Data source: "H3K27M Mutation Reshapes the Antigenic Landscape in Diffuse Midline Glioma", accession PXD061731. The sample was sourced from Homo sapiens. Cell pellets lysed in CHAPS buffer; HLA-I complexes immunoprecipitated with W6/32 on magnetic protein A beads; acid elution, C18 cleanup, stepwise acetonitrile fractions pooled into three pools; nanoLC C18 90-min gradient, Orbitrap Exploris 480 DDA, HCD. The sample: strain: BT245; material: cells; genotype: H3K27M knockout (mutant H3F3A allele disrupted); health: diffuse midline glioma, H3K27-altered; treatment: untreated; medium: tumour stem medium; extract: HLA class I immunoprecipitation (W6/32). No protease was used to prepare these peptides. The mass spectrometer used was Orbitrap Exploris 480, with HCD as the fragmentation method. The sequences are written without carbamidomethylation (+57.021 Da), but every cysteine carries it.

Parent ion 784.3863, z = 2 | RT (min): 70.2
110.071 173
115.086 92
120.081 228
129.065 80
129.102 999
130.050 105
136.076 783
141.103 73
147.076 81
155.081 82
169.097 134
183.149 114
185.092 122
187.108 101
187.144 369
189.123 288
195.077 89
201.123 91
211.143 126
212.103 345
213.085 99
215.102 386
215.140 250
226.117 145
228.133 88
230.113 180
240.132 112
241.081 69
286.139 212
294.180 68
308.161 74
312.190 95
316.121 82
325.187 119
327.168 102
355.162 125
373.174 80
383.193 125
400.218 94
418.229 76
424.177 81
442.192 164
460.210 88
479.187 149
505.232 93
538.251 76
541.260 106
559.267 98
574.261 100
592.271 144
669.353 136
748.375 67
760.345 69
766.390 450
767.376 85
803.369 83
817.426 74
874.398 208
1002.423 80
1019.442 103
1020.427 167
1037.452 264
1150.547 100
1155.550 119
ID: VDASSVSNNYIQTLG
Match probability: 99%
Next best: -
Formula: C66H106N18O26; Mass error: +3.5 ppm; Taxon: Homo sapiens; Neutral mass: 1566.758 Da
Annotation: 136.076 imm Y, 187.108 a2, 189.123 y2, 215.102 b2, 286.139 b3, 355.162 b4-H2O, 373.174 b4, 400.218 y4-H2O, 418.229 y4, 442.192 b5-H2O, 460.210 b5, 479.187 int(SNNY), 541.260 b6-H2O, 559.267 b6, 760.345 b8, 874.398 b9, 1019.442 b10-H2O, 1020.427 b10-NH3, 1037.452 b10, 1150.547 b11